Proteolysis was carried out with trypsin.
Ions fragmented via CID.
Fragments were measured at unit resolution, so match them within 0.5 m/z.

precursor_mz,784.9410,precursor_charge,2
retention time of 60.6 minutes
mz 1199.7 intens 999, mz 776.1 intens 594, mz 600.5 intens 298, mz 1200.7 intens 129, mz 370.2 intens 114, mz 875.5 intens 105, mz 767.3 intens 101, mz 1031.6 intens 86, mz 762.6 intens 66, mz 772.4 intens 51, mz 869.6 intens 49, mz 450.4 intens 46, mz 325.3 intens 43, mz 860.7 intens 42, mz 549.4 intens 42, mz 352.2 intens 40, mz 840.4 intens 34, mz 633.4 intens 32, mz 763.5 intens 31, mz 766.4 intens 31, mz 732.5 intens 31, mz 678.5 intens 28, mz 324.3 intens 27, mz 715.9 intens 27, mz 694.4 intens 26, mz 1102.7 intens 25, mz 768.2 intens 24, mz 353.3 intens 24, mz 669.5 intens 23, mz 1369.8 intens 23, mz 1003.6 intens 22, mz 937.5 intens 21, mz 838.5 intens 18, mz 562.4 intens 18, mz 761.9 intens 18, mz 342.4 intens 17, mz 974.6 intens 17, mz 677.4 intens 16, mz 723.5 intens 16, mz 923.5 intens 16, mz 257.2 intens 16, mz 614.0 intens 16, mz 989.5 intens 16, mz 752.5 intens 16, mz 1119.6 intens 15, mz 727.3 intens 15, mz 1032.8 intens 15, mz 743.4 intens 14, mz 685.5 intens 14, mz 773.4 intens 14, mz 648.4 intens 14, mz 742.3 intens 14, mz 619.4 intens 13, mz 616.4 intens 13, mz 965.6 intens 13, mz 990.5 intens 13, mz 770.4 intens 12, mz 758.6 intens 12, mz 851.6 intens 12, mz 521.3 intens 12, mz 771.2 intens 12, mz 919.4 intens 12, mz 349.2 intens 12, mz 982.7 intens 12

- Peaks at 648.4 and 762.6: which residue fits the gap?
  Gap 114.2: asparagine (N), residue mass 114.0.

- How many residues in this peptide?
  16 residues long.

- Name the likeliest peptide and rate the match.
  QAGIPAGVLNVVTSSR (prob. 0.99)

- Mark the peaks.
  349.2 is y(3) +SSR | 549.4 is y(5) +VT | 648.4 is y(6) +V | 762.6 is y(7) +N | 875.5 is y(8) +L | 1031.6 is y(10) +GV | 1199.7 is y(12) +PA | 600.5 is y(12)^2+ | 1369.8 is y(14) +GI | 370.2 is b(4) | 694.4 is b(8) | 1119.6 is b(12) | 352.2 is b(4)-H2O | 1003.6 is b(11)-NH3 | 776.1 is parent-H2O^2+ | 763.5 is y(7) isotope | 1032.8 is y(10) isotope | 1200.7 is y(12) isotope

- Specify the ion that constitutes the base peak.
  Ion: y(12). m/z: 1199.7. Corresponds to the last 12 residues (PAGVLNVVTSSR), charge 1+.

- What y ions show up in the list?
  y3, y5, y6, y7, y8, y10, y12 and y14.

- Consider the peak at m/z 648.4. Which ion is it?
  The signal at m/z 648.4 is annotated y(6): the last 6 residues (VVTSSR), charge 1+.